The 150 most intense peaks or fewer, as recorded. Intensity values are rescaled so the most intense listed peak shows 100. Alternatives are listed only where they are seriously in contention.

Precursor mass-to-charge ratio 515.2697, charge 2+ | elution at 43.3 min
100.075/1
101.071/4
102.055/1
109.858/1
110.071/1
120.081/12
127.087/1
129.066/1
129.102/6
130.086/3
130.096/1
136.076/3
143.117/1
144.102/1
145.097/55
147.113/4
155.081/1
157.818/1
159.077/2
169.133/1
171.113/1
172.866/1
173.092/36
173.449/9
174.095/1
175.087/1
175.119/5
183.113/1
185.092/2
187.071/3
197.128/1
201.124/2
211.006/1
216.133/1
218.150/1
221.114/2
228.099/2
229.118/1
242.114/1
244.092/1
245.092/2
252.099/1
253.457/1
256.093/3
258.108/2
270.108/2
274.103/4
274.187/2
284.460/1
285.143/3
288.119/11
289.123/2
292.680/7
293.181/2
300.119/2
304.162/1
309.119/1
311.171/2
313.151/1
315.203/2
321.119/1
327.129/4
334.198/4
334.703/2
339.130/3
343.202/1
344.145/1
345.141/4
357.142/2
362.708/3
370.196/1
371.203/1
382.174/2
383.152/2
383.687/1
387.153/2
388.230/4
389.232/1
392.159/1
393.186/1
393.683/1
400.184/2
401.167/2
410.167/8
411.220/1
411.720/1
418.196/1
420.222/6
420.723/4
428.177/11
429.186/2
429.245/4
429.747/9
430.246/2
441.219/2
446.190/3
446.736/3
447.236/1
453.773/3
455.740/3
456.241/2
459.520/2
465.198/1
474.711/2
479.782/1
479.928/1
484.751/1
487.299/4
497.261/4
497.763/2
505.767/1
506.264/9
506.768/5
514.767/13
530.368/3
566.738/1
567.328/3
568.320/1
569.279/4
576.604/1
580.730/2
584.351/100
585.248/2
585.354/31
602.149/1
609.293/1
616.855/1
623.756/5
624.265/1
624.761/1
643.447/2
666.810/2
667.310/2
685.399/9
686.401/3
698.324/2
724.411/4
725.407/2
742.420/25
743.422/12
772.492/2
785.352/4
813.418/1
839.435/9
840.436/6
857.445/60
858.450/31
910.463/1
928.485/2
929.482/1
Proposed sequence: TADGTPVNVR [near certain, 99%]
PTMs: none
Monoisotopic mass: 1028.5251 Da
Precursor error: -0.2 ppm
Cleavages seen: 9 of 9
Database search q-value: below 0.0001
Organism: [Clostridium] asparagiforme
Peak identities: y1+ = 175.119, y2+ = 274.187, y3+ = 388.230, y4+ = 487.299, y5+ = 584.351, y5++ = 292.680, y6+ = 685.399, y6++ = 343.202, y7+ = 742.420, y8+ = 857.445, y9+ = 928.485, b2+ = 173.092, b3+ = 288.119, b4+ = 345.141, b5+ = 446.190, y3-NH3+ = 371.203, y5-NH3+ = 567.328, y6-H2O++ = 334.198, y7-H2O+ = 724.411, y7-H2O++ = 362.708, y8-H2O+ = 839.435, y8-H2O++ = 420.222, y9-H2O++ = 455.740, b2-H2O+ = 155.081, b3-H2O+ = 270.108, b4-H2O+ = 327.129, b5-H2O+ = 428.177, a2+ = 145.097, a5+ = 418.196, precursor-H2O++ = 506.264, GT internal = 159.077, PV-CO internal = 169.133, AD internal = 187.071, PV internal = 197.128, ADG internal = 244.092, DGT-H2O internal = 256.093, DGT internal = 274.103, PVN internal = 311.171, b2+ isotope = 174.095, b3+ isotope = 289.123, y5++ isotope = 293.181, y6-H2O++ isotope = 334.703, y3+ isotope = 389.232, y8-H2O++ isotope = 420.723, y9-H2O++ isotope = 456.241, precursor-H2O++ isotope = 506.768, y5+ isotope = 585.354, y6+ isotope = 686.401, y7+ isotope = 743.422, y8-H2O+ isotope = 840.436, y8+ isotope = 858.450, y9+ isotope = 929.482

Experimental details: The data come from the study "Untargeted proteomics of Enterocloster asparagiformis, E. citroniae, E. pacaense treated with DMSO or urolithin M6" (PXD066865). Recorded for this sample: material: cell lysate; treatment: vehicle (DMSO); time: 4 h. Protease used: trypsin. What were the spectra measured on? Orbitrap Fusion.